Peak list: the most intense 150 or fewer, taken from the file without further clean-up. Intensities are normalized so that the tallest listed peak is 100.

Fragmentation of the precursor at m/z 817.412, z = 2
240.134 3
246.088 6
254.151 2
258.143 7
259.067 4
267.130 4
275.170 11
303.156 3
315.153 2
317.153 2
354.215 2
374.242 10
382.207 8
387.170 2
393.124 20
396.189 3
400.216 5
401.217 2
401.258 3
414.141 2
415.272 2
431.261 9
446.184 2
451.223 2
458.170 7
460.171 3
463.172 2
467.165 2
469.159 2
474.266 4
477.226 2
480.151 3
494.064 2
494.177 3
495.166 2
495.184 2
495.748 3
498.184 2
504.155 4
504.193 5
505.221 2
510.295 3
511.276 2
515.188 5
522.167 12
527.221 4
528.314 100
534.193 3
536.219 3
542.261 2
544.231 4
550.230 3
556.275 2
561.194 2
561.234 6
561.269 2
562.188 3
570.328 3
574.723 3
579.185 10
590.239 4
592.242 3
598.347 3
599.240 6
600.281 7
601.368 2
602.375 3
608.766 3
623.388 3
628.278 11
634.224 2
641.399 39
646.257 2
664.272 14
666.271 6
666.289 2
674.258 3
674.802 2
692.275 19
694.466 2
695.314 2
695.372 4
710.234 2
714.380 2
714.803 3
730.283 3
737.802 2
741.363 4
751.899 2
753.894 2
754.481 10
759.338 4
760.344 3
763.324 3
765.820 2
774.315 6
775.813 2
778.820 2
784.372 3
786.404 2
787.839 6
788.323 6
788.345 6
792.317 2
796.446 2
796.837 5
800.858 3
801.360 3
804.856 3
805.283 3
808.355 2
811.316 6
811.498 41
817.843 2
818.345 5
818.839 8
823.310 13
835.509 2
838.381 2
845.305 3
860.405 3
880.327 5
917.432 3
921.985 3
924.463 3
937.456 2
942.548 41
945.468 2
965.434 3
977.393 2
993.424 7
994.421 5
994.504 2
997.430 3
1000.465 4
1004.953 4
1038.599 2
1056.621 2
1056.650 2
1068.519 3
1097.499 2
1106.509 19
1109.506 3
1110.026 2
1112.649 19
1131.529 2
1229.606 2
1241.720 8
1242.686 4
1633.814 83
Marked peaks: y2 +QK = 275.170 | y3 +V = 374.242 | y4 +G = 431.261 | y5 +P = 528.314 | y6 +L = 641.399 | y7 +L = 754.481 | y8 +G = 811.498 | y9 +M = 942.548 | y11 +GI = 1112.649 | y15++ = 751.899 | b3 +MGG = 246.088 | b4 +M[Oxidation] = 393.124 | b5 +E = 522.167 | b6 +G = 579.185 | b7 +I = 692.275 | b8 +M = 823.310 | b9 +G = 880.327 | b10 +L = 993.424 | b11 +L = 1106.509 | y2-NH3 = 258.143 | y10-NH3 = 1038.599 | y14-H2O++ = 714.380 | b5-CH4SO = 458.170 | b5-H2O = 504.155 | b6-CH4SO = 515.188 | b7-CH4SO = 628.278 | b7-H2O = 674.258 | a5 = 494.177 | prec = 1633.814 | internal PGV = 254.151 | internal PGVQ = 382.207 | b10 13C = 994.421
Leading candidate: MGGM[Oxidation]EGIMGLLPGVQK
Match probability: 0.80
Other candidates: M[Oxidation]GGMEGIMGLLPGVQK (confidence 0.15)
The fragments leave the site open.
Protein: Signal recognition particle protein (srp, A0A0H3CCF4) | Residues: 344-359

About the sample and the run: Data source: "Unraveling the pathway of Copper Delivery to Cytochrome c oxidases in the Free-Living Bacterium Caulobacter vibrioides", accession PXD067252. Source species: Caulobacter vibrioides NA1000. Sample details: strain: NA1000; material: whole cells. Proteolysis was carried out with trypsin. Acquisition instrument: timsTOF Pro.